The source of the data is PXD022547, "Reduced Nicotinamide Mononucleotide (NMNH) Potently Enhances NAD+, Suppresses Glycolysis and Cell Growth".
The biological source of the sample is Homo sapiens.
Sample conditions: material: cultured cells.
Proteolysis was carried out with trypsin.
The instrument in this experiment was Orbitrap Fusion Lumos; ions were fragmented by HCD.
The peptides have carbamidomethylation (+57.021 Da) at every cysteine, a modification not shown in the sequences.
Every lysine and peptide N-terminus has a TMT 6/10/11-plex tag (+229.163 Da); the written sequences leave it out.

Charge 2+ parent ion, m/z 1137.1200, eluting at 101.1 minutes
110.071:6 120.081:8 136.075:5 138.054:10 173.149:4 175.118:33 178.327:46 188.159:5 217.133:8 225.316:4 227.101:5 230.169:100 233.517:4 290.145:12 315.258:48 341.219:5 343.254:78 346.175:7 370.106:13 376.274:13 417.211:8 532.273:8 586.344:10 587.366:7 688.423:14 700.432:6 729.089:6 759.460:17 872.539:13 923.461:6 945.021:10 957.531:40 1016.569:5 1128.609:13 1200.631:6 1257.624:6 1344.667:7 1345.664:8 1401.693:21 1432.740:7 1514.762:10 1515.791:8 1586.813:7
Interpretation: LPFTALGSGQDAALAVLEDR, very strong
Mods: only the fixed ones
Calculated mass: 2272.2266 Da
Error: -0.5 ppm
Bonds covered: 12 of 19
Stretches of unproven order: P2-F3, Q10-D11, A12-V16, L17-E18
Peak assignments: 175.12 -> y1, 290.15 -> y2, 532.27 -> y4, 957.53 -> y9, 1200.63 -> y11, 1257.62 -> y12, 1344.67 -> y13, 1401.69 -> y14, 1514.76 -> y15, 343.25 -> b1, 587.37 -> b3, 688.42 -> b4, 759.46 -> b5, 872.54 -> b6, 315.26 -> a1, 1128.61 -> prec-NH3++, 346.18 -> internal-PFT, 417.21 -> internal-PFTA, 120.08 -> immonium F, 230.17 -> cleaved tag, 1345.66 -> y13 isotope